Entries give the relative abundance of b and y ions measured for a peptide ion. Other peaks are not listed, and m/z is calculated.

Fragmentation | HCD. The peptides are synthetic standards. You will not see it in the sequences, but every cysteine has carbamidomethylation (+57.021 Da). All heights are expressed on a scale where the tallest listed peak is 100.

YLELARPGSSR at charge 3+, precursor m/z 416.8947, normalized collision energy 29
m/z:486.765 rel_int:100 ann:y_9++
m/z:543.307 rel_int:45 ann:y_10++
m/z:422.240 rel_int:25 ann:b_7++
m/z:422.243 rel_int:25 ann:y_8++
m/z:503.257 rel_int:15 ann:y_5
m/z:365.701 rel_int:8 ann:y_7++
m/z:277.155 rel_int:6 ann:b_2
m/z:175.119 rel_int:5 ann:y_1
m/z:252.132 rel_int:2 ann:y_5++
m/z:330.183 rel_int:2 ann:y_6++
m/z:406.197 rel_int:1 ann:b_3
m/z:406.204 rel_int:1 ann:y_4

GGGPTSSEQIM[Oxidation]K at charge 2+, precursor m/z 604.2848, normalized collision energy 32
m/z:838.398 rel_int:100 ann:y_7
m/z:518.753 rel_int:84 ann:y_9++
m/z:751.365 rel_int:67 ann:y_6
m/z:294.148 rel_int:63 ann:y_2
m/z:939.445 rel_int:48 ann:y_8
m/z:407.232 rel_int:26 ann:y_3
m/z:147.113 rel_int:26 ann:y_1
m/z:547.263 rel_int:24 ann:y_10++
m/z:664.333 rel_int:22 ann:y_5
m/z:535.291 rel_int:18 ann:y_4
m/z:370.172 rel_int:13 ann:b_5
m/z:269.124 rel_int:12 ann:b_4
m/z:172.072 rel_int:9 ann:b_3
m/z:1036.498 rel_int:9 ann:y_9
m/z:457.204 rel_int:7 ann:b_6
m/z:115.050 rel_int:5 ann:b_2
m/z:914.421 rel_int:4 ann:b_10
m/z:801.337 rel_int:4 ann:b_9
m/z:673.279 rel_int:3 ann:b_8
m/z:1093.519 rel_int:2 ann:y_10
m/z:470.226 rel_int:2 ann:y_8++

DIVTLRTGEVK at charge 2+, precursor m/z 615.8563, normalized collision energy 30
m/z:985.531 rel_int:100 ann:b_9
m/z:246.181 rel_int:81 ann:y_2
m/z:229.118 rel_int:77 ann:b_2
m/z:903.526 rel_int:75 ann:y_8
m/z:501.801 rel_int:75 ann:y_9++
m/z:1002.594 rel_int:57 ann:y_9
m/z:147.113 rel_int:57 ann:y_1
m/z:558.343 rel_int:39 ann:y_10++
m/z:1084.600 rel_int:37 ann:b_10
m/z:802.478 rel_int:19 ann:y_7
m/z:328.187 rel_int:16 ann:b_3
m/z:452.267 rel_int:16 ann:y_8++
m/z:689.394 rel_int:14 ann:y_6
m/z:856.489 rel_int:11 ann:b_8
m/z:533.293 rel_int:8 ann:y_5
m/z:429.234 rel_int:8 ann:b_4
m/z:698.420 rel_int:8 ann:b_6
m/z:432.245 rel_int:5 ann:y_4
m/z:799.467 rel_int:1 ann:b_7
m/z:401.743 rel_int:1 ann:y_7++
m/z:375.224 rel_int:1 ann:y_3

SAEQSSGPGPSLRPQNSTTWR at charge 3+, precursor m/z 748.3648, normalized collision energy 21
m/z:798.916 rel_int:100 ann:y_14++
m/z:914.458 rel_int:91 ann:y_17++
m/z:827.426 rel_int:80 ann:y_15++
m/z:870.942 rel_int:75 ann:y_16++
m/z:740.363 rel_int:31 ann:b_15++
m/z:978.488 rel_int:23 ann:y_18++
m/z:416.178 rel_int:20 ann:b_4
m/z:721.879 rel_int:18 ann:y_12++
m/z:288.119 rel_int:18 ann:b_3
m/z:503.210 rel_int:16 ann:b_5
m/z:159.076 rel_int:15 ann:b_2
m/z:573.294 rel_int:13 ann:y_9++
m/z:647.263 rel_int:10 ann:b_7
m/z:590.242 rel_int:7 ann:b_6
m/z:1043.009 rel_int:6 ann:y_19++
m/z:629.836 rel_int:5 ann:y_10++
m/z:175.119 rel_int:5 ann:y_1
m/z:750.389 rel_int:4 ann:y_13++